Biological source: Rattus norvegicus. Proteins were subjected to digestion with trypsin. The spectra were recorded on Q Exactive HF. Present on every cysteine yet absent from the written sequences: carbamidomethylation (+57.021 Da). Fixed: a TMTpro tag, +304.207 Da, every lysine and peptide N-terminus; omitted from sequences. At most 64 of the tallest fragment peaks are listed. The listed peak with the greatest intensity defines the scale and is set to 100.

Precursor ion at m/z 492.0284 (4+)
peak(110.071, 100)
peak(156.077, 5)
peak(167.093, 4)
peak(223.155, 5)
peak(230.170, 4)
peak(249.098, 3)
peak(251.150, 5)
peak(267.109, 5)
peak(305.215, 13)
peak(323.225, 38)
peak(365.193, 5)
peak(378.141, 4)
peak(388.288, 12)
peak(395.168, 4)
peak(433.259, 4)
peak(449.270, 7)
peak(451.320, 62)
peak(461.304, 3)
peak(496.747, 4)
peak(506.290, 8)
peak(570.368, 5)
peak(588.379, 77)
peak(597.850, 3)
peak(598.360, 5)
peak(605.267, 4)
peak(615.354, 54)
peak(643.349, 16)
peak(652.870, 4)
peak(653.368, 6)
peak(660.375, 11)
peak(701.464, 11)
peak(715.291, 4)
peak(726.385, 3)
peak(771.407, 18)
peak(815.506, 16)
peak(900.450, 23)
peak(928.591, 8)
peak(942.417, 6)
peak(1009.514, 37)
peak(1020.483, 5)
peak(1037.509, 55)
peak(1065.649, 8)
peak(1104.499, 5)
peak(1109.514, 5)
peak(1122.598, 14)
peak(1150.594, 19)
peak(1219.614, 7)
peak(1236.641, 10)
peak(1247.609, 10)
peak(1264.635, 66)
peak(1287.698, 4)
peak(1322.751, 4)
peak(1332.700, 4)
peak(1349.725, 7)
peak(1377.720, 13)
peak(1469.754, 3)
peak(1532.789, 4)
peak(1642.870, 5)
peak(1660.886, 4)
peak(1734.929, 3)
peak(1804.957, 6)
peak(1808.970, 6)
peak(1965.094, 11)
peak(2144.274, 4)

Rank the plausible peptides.
1) GSGHQEHINIHK (high)

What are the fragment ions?
m/z 110.071: imm H
m/z 588.379: y2
m/z 1264.635: b9
m/z 451.320: y1
m/z 1037.509: b7
m/z 615.354: a4
m/z 1009.514: a7
m/z 900.450: b6
m/z 1150.594: b8
m/z 771.407: b5
m/z 815.506: y4
m/z 643.349: b4
m/z 1122.598: a8
m/z 1377.720: b10
m/z 305.215: tag ion
m/z 1965.094: prec
m/z 701.464: y3
m/z 1236.641: a9
m/z 1247.609: b9-17
m/z 506.290: b3
m/z 1065.649: y6
m/z 928.591: y5
m/z 1349.725: a10
m/z 449.270: b2
m/z 653.368: y8-17^2
m/z 1020.483: b7-17
m/z 267.109: int EH
m/z 365.193: int HIN
m/z 223.155: int HI-28
m/z 251.150: int HI
m/z 570.368: y2-18
m/z 395.168: int HQE
m/z 1322.751: y8
m/z 652.870: y8-18^2
m/z 597.850: y7^2
m/z 249.098: int EH-18

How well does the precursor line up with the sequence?
That is an error of +0.4 ppm, since the calculated m/z is 492.0282.

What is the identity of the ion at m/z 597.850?
m/z 597.850 is labelled y7^2, which refers to the last 7 residues (EHINIHK), charge 2+.

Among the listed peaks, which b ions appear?
b2, b3, b4, b5, b6, b7, b8, b9 and b10.